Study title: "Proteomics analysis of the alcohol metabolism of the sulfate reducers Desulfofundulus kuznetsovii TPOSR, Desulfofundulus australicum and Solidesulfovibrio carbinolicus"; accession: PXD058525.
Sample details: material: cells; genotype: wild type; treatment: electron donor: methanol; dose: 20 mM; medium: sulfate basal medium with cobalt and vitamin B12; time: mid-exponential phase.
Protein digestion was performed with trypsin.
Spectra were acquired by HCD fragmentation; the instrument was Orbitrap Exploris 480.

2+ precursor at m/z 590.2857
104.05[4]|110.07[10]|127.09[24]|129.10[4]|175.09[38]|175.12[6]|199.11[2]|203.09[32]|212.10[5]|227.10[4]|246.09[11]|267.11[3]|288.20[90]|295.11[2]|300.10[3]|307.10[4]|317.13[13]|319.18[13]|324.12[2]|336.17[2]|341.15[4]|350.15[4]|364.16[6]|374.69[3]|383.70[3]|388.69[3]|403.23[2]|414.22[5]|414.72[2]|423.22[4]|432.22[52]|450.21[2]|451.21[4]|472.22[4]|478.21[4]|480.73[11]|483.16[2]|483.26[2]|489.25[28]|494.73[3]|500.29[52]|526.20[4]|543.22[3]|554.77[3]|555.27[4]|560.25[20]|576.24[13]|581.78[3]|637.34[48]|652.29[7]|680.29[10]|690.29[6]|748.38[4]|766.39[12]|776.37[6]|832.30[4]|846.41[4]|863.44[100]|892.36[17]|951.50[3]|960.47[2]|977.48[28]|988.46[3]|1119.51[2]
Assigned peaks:
ion	m/z
y7	863.44
y2	288.20
y7++	432.22
y4	500.29
y5	637.34
a2	175.09
b2	203.09
y8++	489.25
y8	977.48
b8	892.36
b3	317.13
y5++	319.18
int PEHPD	576.24
y6	766.39
y8-NH3++	480.73
int MN	246.09
H immonium	110.07
b6	680.29
a6	652.29
y1	175.12
int PEH	364.16
int NP	212.10
y7-H2O++	423.22
y6-H2O	748.38
int NPEH	478.21
int PE	227.10
b5-NH3	526.20
int HPD	350.15
M immonium	104.05
int NPE	341.15
y7-NH3	846.41
b5	543.22
b3-NH3	300.10
y6-H2O++	374.69
prec-NH3++	581.78
int EH	267.11
y9++	554.77
y6++	383.70
int PE-CO	199.11
y4-NH3	483.26
y3	403.23
Possible sequences:
* AMNPEHPDLR | 99%
Modifications: none
Elemental formula: C49H78N16O16S
Theoretical neutral mass: 1178.5502 Da
Order not fixed by the main ion series: none